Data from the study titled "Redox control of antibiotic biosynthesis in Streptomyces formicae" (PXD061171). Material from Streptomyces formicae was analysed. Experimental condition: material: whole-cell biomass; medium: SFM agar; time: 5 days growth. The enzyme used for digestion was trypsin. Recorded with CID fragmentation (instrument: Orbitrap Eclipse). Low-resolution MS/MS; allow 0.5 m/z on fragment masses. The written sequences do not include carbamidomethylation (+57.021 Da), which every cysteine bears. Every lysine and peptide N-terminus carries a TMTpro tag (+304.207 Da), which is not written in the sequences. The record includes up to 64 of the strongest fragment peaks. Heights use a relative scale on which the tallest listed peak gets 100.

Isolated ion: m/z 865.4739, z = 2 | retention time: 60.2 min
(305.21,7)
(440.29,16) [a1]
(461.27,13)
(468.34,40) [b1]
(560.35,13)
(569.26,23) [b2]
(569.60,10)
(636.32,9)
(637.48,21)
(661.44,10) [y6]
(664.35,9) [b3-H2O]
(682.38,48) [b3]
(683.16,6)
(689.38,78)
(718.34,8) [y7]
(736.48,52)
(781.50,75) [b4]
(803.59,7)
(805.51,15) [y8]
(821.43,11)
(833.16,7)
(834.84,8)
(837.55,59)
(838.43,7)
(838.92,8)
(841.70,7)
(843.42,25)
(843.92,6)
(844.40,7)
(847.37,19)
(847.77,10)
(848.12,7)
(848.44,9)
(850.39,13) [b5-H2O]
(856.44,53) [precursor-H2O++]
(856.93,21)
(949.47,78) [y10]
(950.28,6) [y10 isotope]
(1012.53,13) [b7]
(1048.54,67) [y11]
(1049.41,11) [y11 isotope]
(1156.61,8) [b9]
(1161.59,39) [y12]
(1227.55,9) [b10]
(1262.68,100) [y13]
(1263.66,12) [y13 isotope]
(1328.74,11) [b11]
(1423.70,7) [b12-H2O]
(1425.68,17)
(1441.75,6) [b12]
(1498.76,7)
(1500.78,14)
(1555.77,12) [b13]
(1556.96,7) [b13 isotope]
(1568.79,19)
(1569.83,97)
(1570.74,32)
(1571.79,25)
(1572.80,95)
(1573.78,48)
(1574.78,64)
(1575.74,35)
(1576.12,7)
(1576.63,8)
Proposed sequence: YTIVSGSGSATLNR
Certainty: 0.99
Matched intensity: 44%; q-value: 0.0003; Protein: Amino acid ABC transporter substrate-binding protein (KY5_4971, A0A291QE60); Location: 337-350; Organism: Streptomyces formicae; Neutral mass: 1728.933 Da; Stretches of unproven order: S5-G6